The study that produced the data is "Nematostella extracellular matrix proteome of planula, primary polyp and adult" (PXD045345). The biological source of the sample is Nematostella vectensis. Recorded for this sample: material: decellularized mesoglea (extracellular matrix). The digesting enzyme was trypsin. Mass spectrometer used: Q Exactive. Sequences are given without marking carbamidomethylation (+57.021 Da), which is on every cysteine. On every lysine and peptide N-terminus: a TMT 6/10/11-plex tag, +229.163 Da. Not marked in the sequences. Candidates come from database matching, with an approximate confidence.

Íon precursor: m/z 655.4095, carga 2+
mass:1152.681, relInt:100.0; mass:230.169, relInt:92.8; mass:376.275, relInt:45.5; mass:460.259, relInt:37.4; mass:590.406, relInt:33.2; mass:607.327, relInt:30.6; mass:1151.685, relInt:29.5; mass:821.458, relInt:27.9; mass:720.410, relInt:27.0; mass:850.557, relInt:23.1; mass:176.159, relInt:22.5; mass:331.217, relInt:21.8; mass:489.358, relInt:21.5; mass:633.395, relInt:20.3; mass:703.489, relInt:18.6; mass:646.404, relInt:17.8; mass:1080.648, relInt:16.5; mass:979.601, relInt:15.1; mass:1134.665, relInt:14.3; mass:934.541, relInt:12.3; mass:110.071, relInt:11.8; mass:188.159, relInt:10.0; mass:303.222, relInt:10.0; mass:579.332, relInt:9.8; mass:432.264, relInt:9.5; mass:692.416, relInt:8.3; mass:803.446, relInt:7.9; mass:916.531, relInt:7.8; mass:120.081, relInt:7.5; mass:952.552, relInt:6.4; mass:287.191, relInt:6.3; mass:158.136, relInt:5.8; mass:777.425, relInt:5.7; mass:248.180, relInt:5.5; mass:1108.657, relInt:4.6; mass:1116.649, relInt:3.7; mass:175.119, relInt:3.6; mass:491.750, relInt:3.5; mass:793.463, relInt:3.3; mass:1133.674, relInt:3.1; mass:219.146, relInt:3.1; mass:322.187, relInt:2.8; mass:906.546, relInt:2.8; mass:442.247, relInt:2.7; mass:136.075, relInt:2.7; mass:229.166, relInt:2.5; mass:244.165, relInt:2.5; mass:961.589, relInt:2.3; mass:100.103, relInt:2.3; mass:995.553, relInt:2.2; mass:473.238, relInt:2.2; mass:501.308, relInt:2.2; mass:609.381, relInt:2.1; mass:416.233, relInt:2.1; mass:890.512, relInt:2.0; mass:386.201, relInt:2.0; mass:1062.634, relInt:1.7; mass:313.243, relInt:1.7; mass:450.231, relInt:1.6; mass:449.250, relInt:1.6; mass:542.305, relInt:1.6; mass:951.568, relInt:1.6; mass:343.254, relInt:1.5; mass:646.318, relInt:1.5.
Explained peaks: 376.275 [y1], 489.358 [y2], 590.406 [y3], 703.489 [y4], 850.557 [y5], 979.601 [y6], 331.217 [b1], 460.259 [b2], 607.327 [b3], 720.410 [b4], 821.458 [b5], 934.541 [b6], 961.589 [y6-H2O], 442.247 [b2-H2O], 803.446 [b5-H2O], 916.531 [b6-H2O], 303.222 [a1], 432.264 [a2], 579.332 [a3], 692.416 [a4], 793.463 [a5], 906.546 [a6], 646.404 [precursor-H2O++], 120.081 [Imm-F], 230.169 [intact tag]
Sequence: TEFLTLK, near certain, 99%
Modifications: only the fixed ones
Molecular formula: C56[13C]8H106N10[15N]2O16
Precursor error: -1.1 ppm
Bonds covered: 6 of 6
Protein: Uncharacterized protein (NEMVEDRAFT_v1g114665, A7SDY4)
Protein positions: 31-37
Organism: Nematostella vectensis
Residues whose order the peaks leave open: none